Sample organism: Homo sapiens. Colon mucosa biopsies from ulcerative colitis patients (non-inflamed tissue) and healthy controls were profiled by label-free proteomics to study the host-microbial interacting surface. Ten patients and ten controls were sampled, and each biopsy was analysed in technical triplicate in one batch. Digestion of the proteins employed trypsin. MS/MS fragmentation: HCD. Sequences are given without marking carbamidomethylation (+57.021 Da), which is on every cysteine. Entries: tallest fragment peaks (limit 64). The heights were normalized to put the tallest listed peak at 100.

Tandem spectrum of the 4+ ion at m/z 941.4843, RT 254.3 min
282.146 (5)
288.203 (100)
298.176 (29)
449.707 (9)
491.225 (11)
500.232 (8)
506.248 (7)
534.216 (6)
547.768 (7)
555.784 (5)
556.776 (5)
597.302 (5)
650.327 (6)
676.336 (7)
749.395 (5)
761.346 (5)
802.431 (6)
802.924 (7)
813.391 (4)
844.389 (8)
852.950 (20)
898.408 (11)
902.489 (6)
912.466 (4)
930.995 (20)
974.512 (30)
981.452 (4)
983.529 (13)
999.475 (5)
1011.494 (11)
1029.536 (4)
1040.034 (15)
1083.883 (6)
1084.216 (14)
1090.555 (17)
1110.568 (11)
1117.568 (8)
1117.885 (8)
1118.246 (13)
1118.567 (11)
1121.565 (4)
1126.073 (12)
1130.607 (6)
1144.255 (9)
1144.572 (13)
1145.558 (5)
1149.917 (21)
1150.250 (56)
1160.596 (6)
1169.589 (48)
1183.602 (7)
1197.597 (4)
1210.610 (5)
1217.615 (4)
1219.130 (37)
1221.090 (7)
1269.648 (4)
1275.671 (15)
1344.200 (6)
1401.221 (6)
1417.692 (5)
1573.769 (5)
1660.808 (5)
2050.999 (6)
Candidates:
* LTTPTYGDLNHLVSATM(+15.99)SGVTTSLRFPGQLNADLR (confidence 0.45)
* LTTPTYGDLNHLVSATMSGVTTSLRFP(+15.99)GQLNADLR (confidence 0.40)
Organism: Homo sapiens
Observed mass: 3761.908 Da
Annotation, taking the likeliest candidate:
288.203 y(2)
298.176 b(3)-H2O
534.216 int. PTYGD
983.529 y(9)
1029.536 y(29)(3+)
1040.034 y(19)(2+)
1083.883 y(30)(3+)
1084.216 y(30)(3+) isotope
1090.555 y(20)(2+)
1117.568 y(31)(3+)
1126.073 y(21)(2+)
1130.607 y(10)
1149.917 y(32)(3+)
1150.250 y(32)(3+) isotope
1160.596 y(22)-H2O(2+)
1169.589 y(22)(2+)
1183.602 y(33)(3+)
1210.610 y(23)-NH3(2+)
1219.130 y(23)(2+)
1275.671 y(24)(2+)
1344.200 y(25)(2+)
1401.221 y(26)(2+)